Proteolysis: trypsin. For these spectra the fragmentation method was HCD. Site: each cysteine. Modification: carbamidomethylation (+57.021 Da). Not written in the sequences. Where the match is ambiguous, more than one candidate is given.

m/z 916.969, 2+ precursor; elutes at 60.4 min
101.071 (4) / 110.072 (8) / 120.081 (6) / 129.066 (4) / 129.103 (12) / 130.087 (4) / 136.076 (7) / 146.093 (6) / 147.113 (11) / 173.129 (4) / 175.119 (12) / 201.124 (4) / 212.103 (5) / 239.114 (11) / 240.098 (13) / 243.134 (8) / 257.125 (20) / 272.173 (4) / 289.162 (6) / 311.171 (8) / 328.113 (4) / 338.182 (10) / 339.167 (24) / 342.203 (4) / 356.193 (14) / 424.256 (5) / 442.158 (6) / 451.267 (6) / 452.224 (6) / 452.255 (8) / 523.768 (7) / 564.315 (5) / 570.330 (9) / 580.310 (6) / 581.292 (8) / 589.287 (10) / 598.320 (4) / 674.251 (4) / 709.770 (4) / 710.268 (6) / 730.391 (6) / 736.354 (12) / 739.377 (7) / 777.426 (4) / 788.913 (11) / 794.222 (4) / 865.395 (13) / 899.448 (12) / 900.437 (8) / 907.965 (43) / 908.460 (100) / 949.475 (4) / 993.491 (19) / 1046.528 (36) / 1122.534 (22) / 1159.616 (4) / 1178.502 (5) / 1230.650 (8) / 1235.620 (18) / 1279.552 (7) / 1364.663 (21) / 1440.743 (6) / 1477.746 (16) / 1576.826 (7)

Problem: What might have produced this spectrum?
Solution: QQVLELEKEFHYNR (confidence 99%)

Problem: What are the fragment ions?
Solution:
| m/z | ion |
|---|---|
| 175.119 | y1 |
| 289.162 | y2 |
| 452.224 | y3 |
| 589.287 | y4 |
| 736.354 | y5 |
| 865.395 | y6 |
| 993.491 | y7 |
| 1122.534 | y8 |
| 1235.620 | y9 |
| 1364.663 | y10 |
| 1477.746 | y11 |
| 739.377 | y11²⁺ |
| 1576.826 | y12 |
| 788.913 | y12²⁺ |
| 257.125 | b2 |
| 356.193 | b3 |
| 598.320 | b5 |
| 239.114 | b2-H2O |
| 240.098 | b2-NH3 |
| 338.182 | b3-H2O |
| 339.167 | b3-NH3 |
| 451.267 | b4-H2O |
| 452.255 | b4-NH3 |
| 580.310 | b5-H2O |
| 581.292 | b5-NH3 |
| 101.071 | a1 |
| 907.965 | prec-H2O²⁺ |
| 908.460 | prec-NH3²⁺ |
| 243.134 | internal LE |
| 342.203 | internal VLE |
| 110.072 | Imm-H |
| 120.081 | Imm-F |
| 136.076 | Imm-Y |

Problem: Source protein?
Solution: Homeobox protein Hox-B4 (HOXB4, P17483), residues 172 to 185 (not unique: other genes encoding it, 1).

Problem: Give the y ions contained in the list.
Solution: y1, y2, y3, y4, y5, y6, y7, y8, y9, y10, y11 and y12.